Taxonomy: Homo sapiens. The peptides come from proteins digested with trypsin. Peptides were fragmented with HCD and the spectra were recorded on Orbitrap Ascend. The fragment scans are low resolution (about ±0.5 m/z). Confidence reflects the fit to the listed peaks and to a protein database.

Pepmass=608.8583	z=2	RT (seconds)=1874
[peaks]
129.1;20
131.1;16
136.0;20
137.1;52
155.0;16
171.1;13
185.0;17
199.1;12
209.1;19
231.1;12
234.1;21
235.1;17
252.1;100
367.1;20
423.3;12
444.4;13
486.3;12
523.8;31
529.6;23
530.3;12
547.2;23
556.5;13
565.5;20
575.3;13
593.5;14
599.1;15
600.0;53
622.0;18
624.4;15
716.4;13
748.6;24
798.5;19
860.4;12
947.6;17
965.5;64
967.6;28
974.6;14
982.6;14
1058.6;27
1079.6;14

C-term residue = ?
That is lysine (K).

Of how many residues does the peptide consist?
It has 11 residues.

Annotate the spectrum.
252.1 is y2 | 965.5 is b9 | 600.0 is parent-18^2 | 137.1 is y1-18 | 967.6 is y9 | 234.1 is y2-18 | 367.1 is y3 | 155.0 is y1 | 624.4 is y6 | 593.5 is b5 | 575.3 is b5-18

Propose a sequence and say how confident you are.
K(+8.01)LTELGTVDPK(+8.01)
Confidence: 99%

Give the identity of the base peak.
The ion at m/z 252.1 is y2, corresponding to the last 2 residues (PK), charge 1+.

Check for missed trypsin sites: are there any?
No missed cleavages.